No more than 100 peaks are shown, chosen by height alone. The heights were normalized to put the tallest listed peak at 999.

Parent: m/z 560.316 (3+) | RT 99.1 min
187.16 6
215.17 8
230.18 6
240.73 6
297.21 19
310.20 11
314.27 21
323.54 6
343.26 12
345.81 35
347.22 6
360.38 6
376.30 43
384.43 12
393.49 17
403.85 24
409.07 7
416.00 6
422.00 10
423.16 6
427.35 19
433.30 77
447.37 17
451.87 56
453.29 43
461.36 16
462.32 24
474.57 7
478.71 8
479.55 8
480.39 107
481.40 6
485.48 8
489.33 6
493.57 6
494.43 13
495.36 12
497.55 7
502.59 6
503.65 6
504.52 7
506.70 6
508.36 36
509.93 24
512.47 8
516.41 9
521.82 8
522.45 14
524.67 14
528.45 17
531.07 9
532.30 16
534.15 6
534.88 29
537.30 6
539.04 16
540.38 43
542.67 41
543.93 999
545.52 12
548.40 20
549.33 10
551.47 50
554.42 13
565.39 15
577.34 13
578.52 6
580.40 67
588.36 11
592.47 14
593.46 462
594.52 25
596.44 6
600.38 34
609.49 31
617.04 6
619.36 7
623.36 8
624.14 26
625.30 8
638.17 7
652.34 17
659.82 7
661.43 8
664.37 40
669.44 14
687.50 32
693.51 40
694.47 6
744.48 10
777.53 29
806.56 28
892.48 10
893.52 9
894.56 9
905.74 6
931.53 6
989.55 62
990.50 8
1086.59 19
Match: [TMT6plex]-LHLPPDLSDTVSR (very high)
Modified residues: a TMT 6/10/11-plex tag on the N-terminus; Monoisotopic mass: 1677.9253 Da; Explained intensity: 59%; Bonds covered: 6 of 12; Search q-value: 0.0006; From protein: Elongator complex protein 4 (ELP4, Q96EB1); Residues: 383-395; Precursor neutral mass: 1677.926 Da; Residues the ladder does not order: L1-H2, P5-D6, S8-D9, T10-R13
Annotation: y6 at 664.37, y7 at 777.53, y9 at 989.55, y10(2+) at 543.93, b2 at 480.39, b3 at 593.46, b4(2+) at 345.81, b6(2+) at 451.87, b7(2+) at 508.36, b9(2+) at 609.49, y10-H2O(2+) at 534.88, b2 13C at 481.40, b3 13C at 594.52, y9 13C at 990.50

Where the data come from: The sample comes from Homo sapiens. Conditions of this sample: run type: fraction series; strain: Jurkat; material: cells; health: T-cell acute lymphoblastic leukemia cell line; time: 4 hours; tmt channels: vehicle (DMSO) x3, ALV1 1 µM, ALV2 1 µM; fraction: 15. For digestion, trypsin was used. The instrument in this experiment was Orbitrap Fusion Lumos; ions were fragmented by CID. MS2 resolution: low (0.5 m/z tolerance).